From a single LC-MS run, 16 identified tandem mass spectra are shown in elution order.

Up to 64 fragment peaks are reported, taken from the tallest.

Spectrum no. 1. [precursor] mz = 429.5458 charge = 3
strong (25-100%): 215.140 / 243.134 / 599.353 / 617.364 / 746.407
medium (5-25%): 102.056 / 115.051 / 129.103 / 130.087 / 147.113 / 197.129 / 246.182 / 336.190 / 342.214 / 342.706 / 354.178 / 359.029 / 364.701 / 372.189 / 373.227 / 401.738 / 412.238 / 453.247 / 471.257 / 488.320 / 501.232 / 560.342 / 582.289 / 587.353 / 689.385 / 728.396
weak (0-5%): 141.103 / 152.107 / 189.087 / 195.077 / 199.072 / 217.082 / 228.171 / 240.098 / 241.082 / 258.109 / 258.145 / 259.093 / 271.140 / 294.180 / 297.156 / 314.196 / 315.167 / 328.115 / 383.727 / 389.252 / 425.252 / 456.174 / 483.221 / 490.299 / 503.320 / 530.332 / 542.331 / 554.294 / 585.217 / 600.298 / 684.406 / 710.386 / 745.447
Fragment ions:
  147.113 y1
  389.252 y2
  490.299 y3
  587.353 y4
  294.180 y4^2
  684.406 y5
  342.706 y5^2
  258.109 b2
  129.103 y1-H2O
  130.087 y1-NH3
  240.098 b2-H2O
  241.082 b2-NH3
  328.115 b3-NH3
  456.174 b4-H2O
  585.217 b5-H2O
  102.056 E immonium
Match: QESEEPPTK(+114.04)K
Confidence in the match: strong, 90%
Competing matches: none in contention

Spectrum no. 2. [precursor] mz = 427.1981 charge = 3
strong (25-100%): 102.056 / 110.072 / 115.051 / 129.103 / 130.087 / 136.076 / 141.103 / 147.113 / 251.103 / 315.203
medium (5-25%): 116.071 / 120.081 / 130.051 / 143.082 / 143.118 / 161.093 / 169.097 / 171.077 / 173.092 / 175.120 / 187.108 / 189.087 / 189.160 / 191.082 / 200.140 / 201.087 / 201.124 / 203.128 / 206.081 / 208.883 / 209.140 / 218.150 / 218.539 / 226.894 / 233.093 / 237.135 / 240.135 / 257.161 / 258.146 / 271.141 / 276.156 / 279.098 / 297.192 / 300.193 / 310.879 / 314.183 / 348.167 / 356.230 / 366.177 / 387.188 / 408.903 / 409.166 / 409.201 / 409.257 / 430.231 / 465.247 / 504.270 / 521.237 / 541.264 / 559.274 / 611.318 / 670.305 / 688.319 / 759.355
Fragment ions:
  147.113 y1
  218.150 y2
  315.203 y3
  430.231 y4
  559.274 y5
  688.319 y6
  759.355 y7
  279.098 b2
  521.237 b3
  129.103 y1-H2O
  130.087 y1-NH3
  200.140 y2-H2O
  201.124 y2-NH3
  297.192 y3-H2O
  541.264 y5-H2O
  670.305 y6-H2O
  251.103 a2
  141.103 int(PA-CO)
  169.097 int(PA)
  173.092 int(AE-CO)
  201.087 int(AE)
  314.183 int(K(+114.04)A)
  102.056 E immonium
  136.076 Y immonium
Match: DYK(+114.04)AEEDPAK
Confidence in the match: very strong, 99%
Competing matches: none in contention

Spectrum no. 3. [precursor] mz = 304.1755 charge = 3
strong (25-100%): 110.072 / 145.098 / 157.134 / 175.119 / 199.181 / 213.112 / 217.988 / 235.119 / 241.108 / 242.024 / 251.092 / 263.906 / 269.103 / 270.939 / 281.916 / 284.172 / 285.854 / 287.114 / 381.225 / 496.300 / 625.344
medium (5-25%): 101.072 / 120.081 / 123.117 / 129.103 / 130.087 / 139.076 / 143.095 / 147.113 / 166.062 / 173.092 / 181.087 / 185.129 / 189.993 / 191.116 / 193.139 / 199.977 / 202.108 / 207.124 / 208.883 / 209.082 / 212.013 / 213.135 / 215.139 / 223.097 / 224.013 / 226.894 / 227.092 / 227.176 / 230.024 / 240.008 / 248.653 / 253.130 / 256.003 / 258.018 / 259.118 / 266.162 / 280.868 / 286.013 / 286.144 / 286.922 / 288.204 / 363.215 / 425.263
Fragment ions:
  175.119 y1
  288.204 y2
  425.263 y3
  213.135 y3^2
  496.300 y4
  248.653 y4^2
  625.344 y5
  173.092 b2
  145.098 a2
  110.072 H immonium
Match: TALEAHIR
Confidence in the match: very strong, 99%
Competing matches: none in contention

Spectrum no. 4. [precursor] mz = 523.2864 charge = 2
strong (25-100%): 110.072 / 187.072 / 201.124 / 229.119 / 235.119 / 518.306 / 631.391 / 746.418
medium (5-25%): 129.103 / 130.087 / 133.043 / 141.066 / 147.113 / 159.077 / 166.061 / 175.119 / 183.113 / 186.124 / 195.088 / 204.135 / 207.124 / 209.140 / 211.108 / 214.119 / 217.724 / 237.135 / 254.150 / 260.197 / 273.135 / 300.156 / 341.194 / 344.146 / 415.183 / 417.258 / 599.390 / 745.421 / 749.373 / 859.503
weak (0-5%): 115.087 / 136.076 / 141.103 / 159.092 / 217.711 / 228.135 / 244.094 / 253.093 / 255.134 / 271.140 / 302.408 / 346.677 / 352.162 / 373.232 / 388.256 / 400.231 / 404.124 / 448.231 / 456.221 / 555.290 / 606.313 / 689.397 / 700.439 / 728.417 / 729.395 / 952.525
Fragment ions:
  175.119 y1
  417.258 y2
  518.306 y3
  631.391 y4
  746.418 y5
  859.503 y6
  187.072 b2
  300.156 b3
  415.183 b4
  400.231 y2-NH3
  729.395 y5-NH3
  159.077 a2
  201.124 int(DI-CO)
  229.119 int(DI)
  344.146 int(DID)
Match: ADIDLTK(+114.04)R
Confidence in the match: strong, 85%
Competing matches: ADLDITK(+114.04)R [very weak, 10%]
Leucine and isoleucine cannot be told apart here.

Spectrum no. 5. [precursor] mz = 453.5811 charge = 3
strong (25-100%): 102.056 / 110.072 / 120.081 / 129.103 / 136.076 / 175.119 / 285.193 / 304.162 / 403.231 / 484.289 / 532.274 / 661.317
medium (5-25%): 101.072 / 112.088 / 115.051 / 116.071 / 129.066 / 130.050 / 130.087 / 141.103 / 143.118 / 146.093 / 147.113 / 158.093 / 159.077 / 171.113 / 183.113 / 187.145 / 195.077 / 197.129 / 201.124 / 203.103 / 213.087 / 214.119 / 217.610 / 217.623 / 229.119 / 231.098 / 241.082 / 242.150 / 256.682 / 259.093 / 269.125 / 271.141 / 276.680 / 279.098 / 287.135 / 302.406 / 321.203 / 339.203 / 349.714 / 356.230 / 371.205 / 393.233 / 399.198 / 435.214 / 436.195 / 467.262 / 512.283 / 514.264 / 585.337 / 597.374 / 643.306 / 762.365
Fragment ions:
  175.119 y1
  304.162 y2
  403.231 y3
  532.274 y4
  661.317 y5
  762.365 y6
  356.230 b2
  484.289 b3
  597.374 b4
  349.714 b5^2
  158.093 y1-NH3
  287.135 y2-NH3
  514.264 y4-H2O
  643.306 y5-H2O
  339.203 b2-NH3
  467.262 b3-NH3
  201.124 int(EV-CO)
  203.103 int(TE-CO)
  213.087 int(TE-H2O)
  229.119 int(EV)
  231.098 int(TE)
  241.082 int(EE-H2O)
  242.150 int(QI)
  259.093 int(EE)
  371.205 int(K(+114.04)Q)
  585.337 int(K(+114.04)QIT)
  101.072 Q immonium
  102.056 E immonium
  112.088 R-NH3 immonium
Match: IK(+114.04)QITEEVER
Confidence in the match: very strong, 99%
Competing matches: none in contention

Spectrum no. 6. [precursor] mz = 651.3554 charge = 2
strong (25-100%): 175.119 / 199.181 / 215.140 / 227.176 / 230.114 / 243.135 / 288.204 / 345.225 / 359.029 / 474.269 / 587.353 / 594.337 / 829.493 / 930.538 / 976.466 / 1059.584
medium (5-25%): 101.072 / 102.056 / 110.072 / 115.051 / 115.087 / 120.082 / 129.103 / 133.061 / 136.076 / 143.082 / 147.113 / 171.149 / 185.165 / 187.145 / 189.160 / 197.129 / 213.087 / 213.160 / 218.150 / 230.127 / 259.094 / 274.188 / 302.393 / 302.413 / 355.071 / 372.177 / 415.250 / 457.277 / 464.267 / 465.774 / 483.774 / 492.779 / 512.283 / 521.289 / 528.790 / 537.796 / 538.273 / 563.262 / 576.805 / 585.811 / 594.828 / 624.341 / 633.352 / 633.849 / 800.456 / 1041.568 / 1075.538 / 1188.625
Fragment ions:
  175.119 y1
  274.188 y2
  345.225 y3
  474.269 y4
  587.353 y5
  829.493 y6
  415.250 y6^2
  930.538 y7
  465.774 y7^2
  1059.584 y8
  1188.625 y9
  243.135 b2
  372.177 b3
  1041.568 y8-H2O
  521.289 y8-H2O^2
  585.811 y9-H2O^2
  215.140 a2
  259.094 int(EE)
  457.277 int(TK(+114.04)L)
  102.056 E immonium
Match: LEETK(+114.04)LEAVR
Confidence in the match: very strong, 99%
Competing matches: none in contention

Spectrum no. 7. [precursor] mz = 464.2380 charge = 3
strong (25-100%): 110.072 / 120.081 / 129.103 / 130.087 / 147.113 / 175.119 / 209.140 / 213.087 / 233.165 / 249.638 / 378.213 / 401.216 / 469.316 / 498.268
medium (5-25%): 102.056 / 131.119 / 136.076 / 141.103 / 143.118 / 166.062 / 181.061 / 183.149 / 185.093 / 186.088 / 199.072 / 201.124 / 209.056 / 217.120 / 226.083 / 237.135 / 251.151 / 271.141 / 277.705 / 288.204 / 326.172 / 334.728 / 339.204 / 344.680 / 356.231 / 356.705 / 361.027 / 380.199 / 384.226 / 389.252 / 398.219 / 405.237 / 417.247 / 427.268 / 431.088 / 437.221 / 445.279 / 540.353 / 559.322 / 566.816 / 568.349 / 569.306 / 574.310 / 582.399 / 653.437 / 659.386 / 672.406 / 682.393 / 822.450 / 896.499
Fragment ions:
  175.119 y1
  288.204 y2
  417.247 y3
  659.386 y4
  822.450 y5
  574.310 y8^2
  226.083 b2-H2O
  102.056 a1
  136.076 Y immonium
Match: ENPDIYK(+114.04)ELR
Confidence in the match: strong, 90%
Competing matches: none in contention
Looks chimeric with: FIHVSHLNANIK (3+, m/z 464.93): y1 147.113, b3 398.219, y4 445.279, y5 559.322, y6 672.406, y8 896.499

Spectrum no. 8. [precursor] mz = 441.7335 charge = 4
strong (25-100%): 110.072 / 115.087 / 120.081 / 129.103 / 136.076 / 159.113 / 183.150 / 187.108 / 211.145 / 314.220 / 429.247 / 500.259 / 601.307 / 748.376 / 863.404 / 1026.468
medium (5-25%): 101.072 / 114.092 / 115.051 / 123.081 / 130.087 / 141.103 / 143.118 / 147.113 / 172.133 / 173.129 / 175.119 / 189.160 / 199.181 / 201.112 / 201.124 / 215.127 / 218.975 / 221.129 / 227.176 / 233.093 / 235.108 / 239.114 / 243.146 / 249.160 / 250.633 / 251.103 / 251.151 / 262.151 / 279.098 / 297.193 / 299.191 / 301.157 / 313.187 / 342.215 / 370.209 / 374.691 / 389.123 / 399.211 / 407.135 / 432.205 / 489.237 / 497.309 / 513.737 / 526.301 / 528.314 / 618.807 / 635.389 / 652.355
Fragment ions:
  175.119 y1
  262.151 y2
  399.211 y3
  500.259 y4
  250.633 y4^2
  601.307 y5
  301.157 y5^2
  748.376 y6
  374.691 y6^2
  863.404 y7
  432.205 y7^2
  1026.468 y8
  513.737 y8^2
  618.807 y10^2
  187.108 b2
  429.247 b3
  215.127 b3^2
  528.314 b4
  313.187 b5^2
  159.113 a2
  183.150 int(PI-CO)
  211.145 int(PI)
  239.114 int(TH)
  251.103 int(YD-CO)
  279.098 int(YD)
  314.220 int(VK(+114.04)-CO)
  342.215 int(VK(+114.04))
  489.237 int(PIYD)
  110.072 H immonium
  120.081 F immonium
  136.076 Y immonium
Match: SVK(+114.04)VPIYDFTTHSR
Confidence in the match: very strong, 99%
Competing matches: none in contention

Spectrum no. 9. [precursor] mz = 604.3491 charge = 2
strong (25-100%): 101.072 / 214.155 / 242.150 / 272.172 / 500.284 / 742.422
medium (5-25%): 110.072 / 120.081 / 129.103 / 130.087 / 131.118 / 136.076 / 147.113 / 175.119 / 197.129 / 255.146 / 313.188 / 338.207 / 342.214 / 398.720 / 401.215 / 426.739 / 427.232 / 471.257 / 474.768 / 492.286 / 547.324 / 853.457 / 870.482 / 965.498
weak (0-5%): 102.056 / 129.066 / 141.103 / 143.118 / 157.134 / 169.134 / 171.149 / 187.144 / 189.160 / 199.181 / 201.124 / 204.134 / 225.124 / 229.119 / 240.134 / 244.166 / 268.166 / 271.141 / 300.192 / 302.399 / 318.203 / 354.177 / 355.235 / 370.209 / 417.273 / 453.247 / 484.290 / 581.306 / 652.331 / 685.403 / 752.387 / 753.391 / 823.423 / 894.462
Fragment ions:
  175.119 y1
  272.172 y2
  401.215 y3
  500.284 y4
  742.422 y5
  870.482 y6
  492.286 y7^2
  225.124 b2
  338.207 b3
  255.146 y2-NH3
  853.457 y6-NH3
  426.739 y6-H2O^2
  427.232 y6-NH3^2
  197.129 a2
  201.124 int(VE-CO)
  214.155 int(LQ-CO)
  229.119 int(VE)
  242.150 int(LQ)
  342.214 int(K(+114.04)V)
  355.235 int(ILQ)
  453.247 int(K(+114.04)VE-H2O)
  471.257 int(K(+114.04)VE)
  484.290 int(LQK(+114.04))
  101.072 Q immonium
  102.056 E immonium
Match: (-17.03)-QILQK(+114.04)VEPR
Confidence in the match: strong, 90%
Competing matches: none in contention

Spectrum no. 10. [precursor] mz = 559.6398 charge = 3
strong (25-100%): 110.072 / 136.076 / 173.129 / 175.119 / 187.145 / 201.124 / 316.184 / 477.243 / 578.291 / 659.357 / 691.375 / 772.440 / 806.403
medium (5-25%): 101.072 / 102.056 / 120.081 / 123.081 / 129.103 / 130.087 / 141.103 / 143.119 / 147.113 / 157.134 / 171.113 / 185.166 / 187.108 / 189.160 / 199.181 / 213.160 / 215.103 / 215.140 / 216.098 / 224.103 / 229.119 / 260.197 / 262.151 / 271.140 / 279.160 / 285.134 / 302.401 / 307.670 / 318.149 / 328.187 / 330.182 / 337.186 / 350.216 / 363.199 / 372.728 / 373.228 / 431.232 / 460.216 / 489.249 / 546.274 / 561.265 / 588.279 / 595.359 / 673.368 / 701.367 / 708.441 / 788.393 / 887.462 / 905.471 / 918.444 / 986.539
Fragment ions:
  175.119 y1
  262.151 y2
  363.199 y3
  477.243 y4
  578.291 y5
  691.375 y6
  806.403 y7
  905.471 y8
  489.249 b3
  546.274 b4
  659.357 b5
  330.182 b5^2
  772.440 b6
  986.539 b8
  460.216 y4-NH3
  561.265 y5-NH3
  673.368 y6-H2O
  337.186 y6-H2O^2
  788.393 y7-H2O
  887.462 y8-H2O
  595.359 b5-CH4SO
  708.441 b6-CH4SO
  143.119 int(GL-CO)
  171.113 int(GL)
  185.166 int(LV-CO)
  187.108 int(VD-CO)
  187.145 int(LT-CO)
  201.124 int(DL-CO)
  213.160 int(LV)
  215.103 int(VD)
  215.140 int(LT)
  216.098 int(TN)
  229.119 int(DL)
  318.149 int(M(+15.99)GL)
  328.187 int(LVD)
  431.232 int(M(+15.99)GLL)
Match: VK(+114.04)M(+15.99)GLLVDLTNTSR
Confidence in the match: very strong, 99%
Competing matches: none in contention

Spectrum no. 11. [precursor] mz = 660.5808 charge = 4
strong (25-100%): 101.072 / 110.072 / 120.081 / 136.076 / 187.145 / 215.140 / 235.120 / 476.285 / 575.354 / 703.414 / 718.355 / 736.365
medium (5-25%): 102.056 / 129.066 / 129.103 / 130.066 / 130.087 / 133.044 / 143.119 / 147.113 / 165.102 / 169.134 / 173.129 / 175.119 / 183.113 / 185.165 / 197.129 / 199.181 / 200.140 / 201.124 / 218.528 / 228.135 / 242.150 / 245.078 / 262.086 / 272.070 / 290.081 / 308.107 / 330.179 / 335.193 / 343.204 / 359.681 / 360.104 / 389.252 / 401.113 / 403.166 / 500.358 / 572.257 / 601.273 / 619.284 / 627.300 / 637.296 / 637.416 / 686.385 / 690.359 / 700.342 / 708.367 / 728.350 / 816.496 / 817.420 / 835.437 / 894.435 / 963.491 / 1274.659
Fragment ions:
  147.113 y1
  389.252 y2
  476.285 y3
  575.354 y4
  703.414 y5
  816.496 y6
  1274.659 y10
  235.120 b2
  637.296 b6
  736.365 b7
  835.437 b8
  963.491 b9
  129.103 y1-H2O
  130.087 y1-NH3
  686.385 y5-NH3
  343.204 y5-H2O^2
  894.435 y14-NH3^2
  619.284 b6-H2O
  718.355 b7-H2O
  359.681 b7-H2O^2
  817.420 b8-H2O
  708.367 a7
  200.140 int(VQ-CO)
  228.135 int(VQ)
  242.150 int(IQ)
  245.078 int(DE)
  262.086 int(C(+57.02)E-CO)
  272.070 int(C(+57.02)E-H2O)
  290.081 int(C(+57.02)E)
  330.179 int(SK(+114.04))
  360.104 int(DED)
  403.166 int(C(+57.02)EI)
  101.072 Q immonium
  102.056 E immonium
  110.072 H immonium
  133.044 C(cam) immonium
Match: HPSVESVVQC(+57.02)EIDEDVIQVSK(+114.04)K
Confidence in the match: very strong, 99%
Competing matches: none in contention

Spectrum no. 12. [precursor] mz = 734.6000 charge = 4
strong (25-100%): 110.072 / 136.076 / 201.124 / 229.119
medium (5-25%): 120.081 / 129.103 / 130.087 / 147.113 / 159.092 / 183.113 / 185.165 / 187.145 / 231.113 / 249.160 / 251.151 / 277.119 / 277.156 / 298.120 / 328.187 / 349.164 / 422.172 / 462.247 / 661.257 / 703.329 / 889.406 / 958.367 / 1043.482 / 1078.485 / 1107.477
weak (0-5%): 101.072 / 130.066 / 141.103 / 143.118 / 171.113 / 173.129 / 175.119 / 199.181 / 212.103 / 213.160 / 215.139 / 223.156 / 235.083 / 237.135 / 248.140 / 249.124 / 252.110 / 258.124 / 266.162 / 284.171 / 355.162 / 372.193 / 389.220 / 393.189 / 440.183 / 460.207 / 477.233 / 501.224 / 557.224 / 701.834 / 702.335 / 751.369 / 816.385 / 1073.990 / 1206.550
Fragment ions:
  147.113 y1
  477.233 y4
  703.329 y6
  889.406 y7
  1107.477 y9
  1206.550 y10
  1073.990 y17^2
  229.119 b2
  328.187 b3
  129.103 y1-H2O
  130.087 y1-NH3
  460.207 y4-NH3
  1043.482 y9-CH4SO
  201.124 a2
  143.118 int(VA-CO)
  171.113 int(VA)
  185.165 int(LV-CO)
  212.103 int(PN)
  213.160 int(LV)
  223.156 int(HL-CO)
  237.135 int(HV)
  249.160 int(YL-CO)
  251.151 int(HL)
  252.110 int(NH)
  277.156 int(YL)
  349.164 int(PNH)
  355.162 int(PEQ)
  462.247 int(PNHL)
  557.224 int(PEQSD)
  101.072 Q immonium
  110.072 H immonium
  136.076 Y immonium
  159.092 W immonium
Match: DLVPNHLSYYLYNHVAM(+15.99)WPEQSDK
Confidence in the match: strong, 90%
Competing matches: none in contention

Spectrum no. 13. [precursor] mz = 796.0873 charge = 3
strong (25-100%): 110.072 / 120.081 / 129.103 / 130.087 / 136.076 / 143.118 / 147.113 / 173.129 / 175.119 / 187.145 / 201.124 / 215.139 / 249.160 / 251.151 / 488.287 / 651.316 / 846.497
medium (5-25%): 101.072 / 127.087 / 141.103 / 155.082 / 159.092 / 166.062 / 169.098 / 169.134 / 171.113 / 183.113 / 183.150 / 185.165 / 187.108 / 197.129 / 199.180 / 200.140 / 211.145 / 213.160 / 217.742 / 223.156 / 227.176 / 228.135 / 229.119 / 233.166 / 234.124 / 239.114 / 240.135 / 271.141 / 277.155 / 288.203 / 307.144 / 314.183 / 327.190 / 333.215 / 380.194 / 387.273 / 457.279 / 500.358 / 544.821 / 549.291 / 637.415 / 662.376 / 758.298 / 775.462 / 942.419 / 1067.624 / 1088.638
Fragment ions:
  147.113 y1
  333.215 y3
  549.291 y5
  662.376 y6
  775.462 y7
  846.497 y8
  1088.638 y9
  544.821 y9^2
  251.151 b2
  380.194 b3
  758.298 b6
  942.419 b8
  129.103 y1-H2O
  130.087 y1-NH3
  223.156 a2
  110.072 H immonium
Match: IHEAC(+57.02)M(+15.99)LALGSVK(+114.04)AIITDSVK
Confidence in the match: very strong, 99%
Competing matches: none in contention

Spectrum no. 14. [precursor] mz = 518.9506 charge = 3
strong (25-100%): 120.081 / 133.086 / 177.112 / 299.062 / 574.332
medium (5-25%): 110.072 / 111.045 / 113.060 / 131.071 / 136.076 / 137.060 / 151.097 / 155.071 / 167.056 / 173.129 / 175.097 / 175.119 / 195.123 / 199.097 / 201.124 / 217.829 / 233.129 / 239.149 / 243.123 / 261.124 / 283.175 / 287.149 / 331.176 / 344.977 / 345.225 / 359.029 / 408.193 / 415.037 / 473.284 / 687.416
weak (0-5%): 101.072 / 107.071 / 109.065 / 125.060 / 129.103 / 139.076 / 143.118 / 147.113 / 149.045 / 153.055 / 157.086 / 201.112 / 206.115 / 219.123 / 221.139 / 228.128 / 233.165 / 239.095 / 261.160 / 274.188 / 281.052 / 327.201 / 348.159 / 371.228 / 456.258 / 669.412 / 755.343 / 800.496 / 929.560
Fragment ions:
  175.119 y1
  274.188 y2
  345.225 y3
  473.284 y4
  574.332 y5
  687.416 y6
  800.496 y7
  201.124 b2
  348.159 b3
  755.343 b6
  456.258 y4-NH3
  929.560 y8-H2O
  173.129 a2
  408.193 int(PYF)
  101.072 Q immonium
  120.081 F immonium
  136.076 Y immonium
Match: SLM(+15.99)PYFLLTQAVR
Confidence in the match: very strong, 99%
Competing matches: none in contention

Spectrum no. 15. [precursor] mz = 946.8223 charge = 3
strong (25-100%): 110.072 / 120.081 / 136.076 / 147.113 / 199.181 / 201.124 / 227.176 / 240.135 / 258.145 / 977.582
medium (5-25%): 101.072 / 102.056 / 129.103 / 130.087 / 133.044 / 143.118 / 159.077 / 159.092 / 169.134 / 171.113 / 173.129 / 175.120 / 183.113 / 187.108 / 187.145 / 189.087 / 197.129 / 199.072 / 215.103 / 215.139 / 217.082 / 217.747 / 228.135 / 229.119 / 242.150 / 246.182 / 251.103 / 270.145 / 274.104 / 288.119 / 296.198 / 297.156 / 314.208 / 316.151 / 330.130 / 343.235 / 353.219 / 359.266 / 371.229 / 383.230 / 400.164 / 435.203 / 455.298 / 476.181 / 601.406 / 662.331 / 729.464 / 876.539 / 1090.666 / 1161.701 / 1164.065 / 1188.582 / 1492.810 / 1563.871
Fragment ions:
  147.113 y1
  246.182 y2
  359.266 y3
  601.406 y4
  729.464 y5
  876.539 y6
  977.582 y7
  1090.666 y8
  1161.701 y9
  1492.810 y12
  258.145 b3
  371.229 b4
  129.103 y1-H2O
  130.087 y1-NH3
  240.135 b3-H2O
  353.219 b4-H2O
  343.235 a4
  274.104 int(ADS)
  288.119 int(SEA)
  296.198 int(SLL-H2O)
  314.208 int(SLL)
  316.151 int(SID)
  455.298 int(K(+114.04)LV)
  476.181 int(C(+57.02)SID)
  101.072 Q immonium
  102.056 E immonium
  120.081 F immonium
  133.044 C(cam) immonium
Match: GSLLGC(+57.02)SIDITSAADSEAITFQK(+114.04)LVK
Confidence in the match: strong, 90%
Competing matches: none in contention

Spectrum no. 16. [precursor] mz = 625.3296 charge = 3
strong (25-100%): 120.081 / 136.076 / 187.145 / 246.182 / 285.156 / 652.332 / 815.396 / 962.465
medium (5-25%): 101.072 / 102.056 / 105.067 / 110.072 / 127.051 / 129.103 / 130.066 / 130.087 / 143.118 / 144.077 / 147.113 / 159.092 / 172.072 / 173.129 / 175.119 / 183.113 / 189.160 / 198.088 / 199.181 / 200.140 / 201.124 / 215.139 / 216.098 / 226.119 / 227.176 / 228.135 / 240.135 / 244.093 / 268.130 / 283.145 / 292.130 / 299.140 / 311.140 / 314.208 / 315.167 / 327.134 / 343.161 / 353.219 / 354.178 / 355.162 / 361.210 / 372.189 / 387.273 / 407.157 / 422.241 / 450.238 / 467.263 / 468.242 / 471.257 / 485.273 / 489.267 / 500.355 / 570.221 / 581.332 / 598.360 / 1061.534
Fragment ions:
  147.113 y1
  246.182 y2
  361.210 y3
  489.267 y4
  652.332 y5
  815.396 y6
  962.465 y7
  1061.534 y8
  172.072 b2
  285.156 b3
  372.189 b4
  485.273 b5
  598.360 b6
  129.103 y1-H2O
  130.087 y1-NH3
  471.257 y4-H2O
  268.130 b3-NH3
  354.178 b4-H2O
  355.162 b4-NH3
  467.263 b5-H2O
  468.242 b5-NH3
  581.332 b6-NH3
  144.077 a2
  173.129 int(LS-CO)
  183.113 int(LS-H2O)
  198.088 int(SQ-H2O)
  199.181 int(LI-CO)
  200.140 int(QV-CO)
  201.124 int(LS)
  216.098 int(SQ)
  227.176 int(LI)
  228.135 int(QV)
  244.093 int(QD)
  283.145 int(FY-CO)
  292.130 int(YQ)
  299.140 int(YY-CO)
  311.140 int(FY)
  314.208 int(LSL)
  315.167 int(SQV)
  327.134 int(YY)
  343.161 int(QDV)
  407.157 int(YQD)
  570.221 int(YYQD)
  101.072 Q immonium
  120.081 F immonium
  136.076 Y immonium
Match: NGLSLISQVFYYQDVK
Confidence in the match: very strong, 99%
Competing matches: none in contention

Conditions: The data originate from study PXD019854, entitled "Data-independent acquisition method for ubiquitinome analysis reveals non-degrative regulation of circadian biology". The analysed material came from Homo sapiens. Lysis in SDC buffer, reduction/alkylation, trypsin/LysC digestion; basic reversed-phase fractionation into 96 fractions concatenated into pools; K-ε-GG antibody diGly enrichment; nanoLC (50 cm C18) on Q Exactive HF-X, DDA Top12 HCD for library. The digestion used trypsin. Precursors were fragmented using HCD.